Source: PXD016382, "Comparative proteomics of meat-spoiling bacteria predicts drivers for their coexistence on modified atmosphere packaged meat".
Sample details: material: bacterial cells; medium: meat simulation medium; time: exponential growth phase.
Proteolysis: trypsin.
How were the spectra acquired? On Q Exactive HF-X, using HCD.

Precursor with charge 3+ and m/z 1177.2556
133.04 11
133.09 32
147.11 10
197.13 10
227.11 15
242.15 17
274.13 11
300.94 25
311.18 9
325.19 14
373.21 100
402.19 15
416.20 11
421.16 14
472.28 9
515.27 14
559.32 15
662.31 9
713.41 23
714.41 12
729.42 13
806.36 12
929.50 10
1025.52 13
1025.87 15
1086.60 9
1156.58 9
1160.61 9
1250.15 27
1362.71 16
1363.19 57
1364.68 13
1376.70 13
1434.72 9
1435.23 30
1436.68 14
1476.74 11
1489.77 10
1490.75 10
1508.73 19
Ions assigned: 133.04 = immonium C(cam), 147.11 = y1, 242.15 = b3, 373.21 = y3, 402.19 = b4, 421.16 = internal-C[+57.0215]LM[+15.9949], 472.28 = y4, 515.27 = b5, 559.32 = y5, 662.31 = b6, 729.42 = y7, 806.36 = b8, 929.50 = y9, 1362.71 = y24(2+), 1376.70 = y13, 1434.72 = y26(2+), 1435.23 = y26(2+) M+1, 1489.77 = y14
Leading candidate: AAVC[+57.0215]LM[+15.9949]GSPEPIQFSHWLLSSSWAEGLSVPEK [high, 90%]
PTMs: carbamidomethylation on C4 and oxidation on M6 | Molecular formula: C159H241N39O48S2 | Precursor error: +11.1 ppm | Matched intensity: 47% | Bonds covered: 13 of 31 | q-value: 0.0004 | Protein: Prolyl oligopeptidase family serine peptidase (RAK27_17360, A0AAW9K6V8) | Taxon: Carnobacterium maltaromaticum | Observed mass: 3528.745 Da